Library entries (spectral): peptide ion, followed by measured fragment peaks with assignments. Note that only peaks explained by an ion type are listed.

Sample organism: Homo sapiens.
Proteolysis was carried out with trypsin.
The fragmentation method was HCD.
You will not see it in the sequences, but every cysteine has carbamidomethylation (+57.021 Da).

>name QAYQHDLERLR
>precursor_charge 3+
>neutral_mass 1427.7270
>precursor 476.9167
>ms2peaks
m_z:101.0715 i:20 id:a1; m_z:102.0555 i:18 id:imm E; m_z:110.0718 i:85 id:imm H;
m_z:112.0873 i:9 id:imm R-17; m_z:136.0759 i:100 id:imm Y; m_z:158.0924 i:12 id:y1-17;
m_z:172.1087 i:3 id:a2; m_z:175.1192 i:46 id:y1; m_z:182.0920 i:15 id:b2-18;
m_z:183.0763 i:3 id:b2-17; m_z:343.7196 i:26 id:y5^2+; m_z:345.1548 i:3 id:b3-18;
m_z:401.2328 i:14 id:y6^2+; m_z:461.2512 i:5 id:y7-17^2+; m_z:469.7638 i:23 id:y7^2+;
m_z:470.9127 i:10 id:p-18^3+; m_z:471.2445 i:11 id:p-17^3+; m_z:525.2784 i:16 id:y8-17^2+;
m_z:533.7930 i:10 id:y8^2+; m_z:556.3185 i:10 id:y4-17; m_z:615.3239 i:20 id:y9^2+;
m_z:784.4293 i:8 id:y6-17
END
Assignment confidence: high, 99%

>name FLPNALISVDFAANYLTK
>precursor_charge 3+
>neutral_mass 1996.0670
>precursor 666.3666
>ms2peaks
m_z:120.0814 i:100 id:imm F; m_z:129.1028 i:8 id:y1-18; m_z:136.0762 i:8 id:imm Y;
m_z:147.1133 i:8 id:y1; m_z:159.1133 i:13 id:int. SV-28; m_z:186.0885 i:5 id:int. NA;
m_z:187.1084 i:12 id:int. SV; m_z:212.1036 i:21 id:int. PN; m_z:215.1037 i:5 id:int. VD;
m_z:233.1656 i:55 id:a2; m_z:235.1084 i:18 id:int. DF-28; m_z:248.1611 i:19 id:y2;
m_z:261.1605 i:18 id:b2; m_z:263.1039 i:7 id:int. DF; m_z:278.1158 i:5 id:int. NY;
m_z:283.1409 i:49 id:int. PNA; m_z:302.1357 i:18 id:int. SVD; m_z:334.1405 i:5 id:int. DFA;
m_z:349.1520 i:9 id:int. ANY; m_z:361.2458 i:13 id:y3; m_z:396.2253 i:47 id:int. LPNA;
m_z:415.2214 i:5 id:int. ISVD; m_z:509.3101 i:29 id:int. PNALI; m_z:524.3092 i:12 id:y4;
m_z:526.2654 i:6 id:b5-17; m_z:543.2934 i:15 id:b5; m_z:596.3438 i:11 id:int. PNALIS;
m_z:628.3852 i:6 id:a6; m_z:638.3532 i:23 id:y5; m_z:656.3793 i:29 id:b6;
m_z:709.3894 i:73 id:y6; m_z:769.4636 i:14 id:b7; m_z:780.4272 i:58 id:y7;
m_z:927.4955 i:29 id:y8; m_z:1024.5098 i:5 id:y9-18; m_z:1025.5021 i:5 id:y9-17;
m_z:1042.5226 i:44 id:y9; m_z:1070.5911 i:5 id:b10; m_z:1141.5913 i:7 id:y10;
m_z:1228.6268 i:17 id:y11; m_z:1341.7156 i:7 id:y12
END
Assignment confidence: high, 99%